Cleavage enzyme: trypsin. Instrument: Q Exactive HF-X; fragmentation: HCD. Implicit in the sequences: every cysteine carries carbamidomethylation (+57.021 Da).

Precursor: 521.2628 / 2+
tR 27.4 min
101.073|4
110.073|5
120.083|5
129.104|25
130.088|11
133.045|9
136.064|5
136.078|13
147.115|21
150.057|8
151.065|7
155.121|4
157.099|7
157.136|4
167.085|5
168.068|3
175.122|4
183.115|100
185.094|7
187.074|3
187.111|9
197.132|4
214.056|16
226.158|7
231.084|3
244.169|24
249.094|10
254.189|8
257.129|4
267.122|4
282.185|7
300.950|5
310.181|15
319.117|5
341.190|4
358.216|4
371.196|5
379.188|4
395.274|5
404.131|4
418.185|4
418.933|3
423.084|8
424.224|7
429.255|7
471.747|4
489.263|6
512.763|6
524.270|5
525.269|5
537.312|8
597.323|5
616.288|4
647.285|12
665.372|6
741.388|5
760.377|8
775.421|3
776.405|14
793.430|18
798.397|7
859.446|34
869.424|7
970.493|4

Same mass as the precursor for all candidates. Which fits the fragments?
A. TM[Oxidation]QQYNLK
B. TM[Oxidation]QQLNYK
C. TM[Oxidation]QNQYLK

Answer: B (TM[Oxidation]QQLNYK). A count of matched b and y ions gives 5 for A, 7 for B and 4 for C.

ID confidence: 0.99
Ion assignments: imm(Q) (101.073), y1-18 (129.104), y1-17 (130.088), imm(Y) (136.078), y1 (147.115), b2-64 (185.094), b2-18 (231.084), b2 (249.094), y2 (310.181), y3 (424.224), prec-64^2 (489.263), y4 (537.312), y5 (665.372), y6-17 (776.405), y6 (793.430)